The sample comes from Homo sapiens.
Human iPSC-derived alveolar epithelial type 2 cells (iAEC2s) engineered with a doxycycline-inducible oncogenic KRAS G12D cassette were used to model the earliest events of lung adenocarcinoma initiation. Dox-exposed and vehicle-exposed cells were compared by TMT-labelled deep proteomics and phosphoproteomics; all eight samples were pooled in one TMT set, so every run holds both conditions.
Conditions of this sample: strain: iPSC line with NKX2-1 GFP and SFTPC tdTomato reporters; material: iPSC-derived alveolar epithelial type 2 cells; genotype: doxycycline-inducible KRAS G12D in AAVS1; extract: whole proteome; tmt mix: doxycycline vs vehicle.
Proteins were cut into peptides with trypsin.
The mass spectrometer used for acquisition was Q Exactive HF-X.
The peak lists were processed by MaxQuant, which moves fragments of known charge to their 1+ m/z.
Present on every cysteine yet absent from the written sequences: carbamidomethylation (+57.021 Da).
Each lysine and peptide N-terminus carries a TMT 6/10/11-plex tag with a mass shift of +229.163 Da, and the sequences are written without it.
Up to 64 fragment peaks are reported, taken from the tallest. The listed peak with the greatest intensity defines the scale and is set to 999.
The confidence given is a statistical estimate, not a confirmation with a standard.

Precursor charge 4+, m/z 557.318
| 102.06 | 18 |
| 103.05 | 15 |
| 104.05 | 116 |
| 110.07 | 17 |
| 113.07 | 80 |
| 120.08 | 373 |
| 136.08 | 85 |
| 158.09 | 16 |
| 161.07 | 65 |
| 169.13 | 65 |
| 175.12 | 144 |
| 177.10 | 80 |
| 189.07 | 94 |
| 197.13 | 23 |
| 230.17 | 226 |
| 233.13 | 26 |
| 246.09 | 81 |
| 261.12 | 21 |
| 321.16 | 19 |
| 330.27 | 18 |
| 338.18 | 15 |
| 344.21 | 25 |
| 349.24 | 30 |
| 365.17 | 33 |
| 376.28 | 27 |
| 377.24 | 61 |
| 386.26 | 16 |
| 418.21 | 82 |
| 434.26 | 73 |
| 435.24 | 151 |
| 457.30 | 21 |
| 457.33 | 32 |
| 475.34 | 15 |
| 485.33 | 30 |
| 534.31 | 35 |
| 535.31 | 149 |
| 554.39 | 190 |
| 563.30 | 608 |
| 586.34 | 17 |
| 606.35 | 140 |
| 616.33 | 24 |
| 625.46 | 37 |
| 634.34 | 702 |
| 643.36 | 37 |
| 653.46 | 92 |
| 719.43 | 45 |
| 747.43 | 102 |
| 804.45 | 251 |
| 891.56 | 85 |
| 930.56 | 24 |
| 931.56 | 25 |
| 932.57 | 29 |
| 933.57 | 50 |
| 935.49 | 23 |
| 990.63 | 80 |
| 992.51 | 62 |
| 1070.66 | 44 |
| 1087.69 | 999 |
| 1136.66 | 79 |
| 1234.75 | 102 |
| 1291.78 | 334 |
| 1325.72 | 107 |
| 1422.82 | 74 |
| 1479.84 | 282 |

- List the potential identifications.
  FGEAIGMGFPVKVPYR [confident]

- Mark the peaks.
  {"y7": 1087.69, "b4": 634.34, "b3": 563.30, "imm F": 120.08, "y9": 1291.78, "y11": 1479.84, "b6": 804.45, "whole tag": 230.17, "int(PVK)": 554.39, "y3": 435.24, "a3": 535.31, "y1": 175.12, "a4": 606.35, "imm M": 104.05, "y8": 1234.75, "b5": 747.43, "int(GM)": 189.07, "int(PVKV)": 653.46, "y5": 891.56, "imm Y": 136.08, "y3-NH3": 418.21, "int(GMG)": 246.09, "y6": 990.63, "y10": 1422.82, "b2": 434.26, "int(PV-CO)": 169.13, "int(GM-CO)": 161.07, "b8": 992.51, "b1": 377.24, "a5": 719.43, "y7-NH3": 1070.66, "y4": 534.31, "int(VK)": 457.33, "a1": 349.24, "int(PY-CO)": 233.13, "b4-H2O": 616.33, "int(PV)": 197.13, "b7": 935.49, "int(PY)": 261.12, "y2-NH3": 321.16, "imm E": 102.06, "y1-NH3": 158.09, "y2": 338.18}

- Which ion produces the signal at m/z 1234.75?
  m/z 1234.75 corresponds to y8, i.e. the last 8 residues (FPVKVPYR), charge 1+.

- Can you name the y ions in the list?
  y1, y2, y3, y4, y5, y6, y7, y8, y9, y10 and y11.

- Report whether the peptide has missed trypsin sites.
  n = 1; after K12.

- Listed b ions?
  b1, b2, b3, b4, b5, b6, b7 and b8.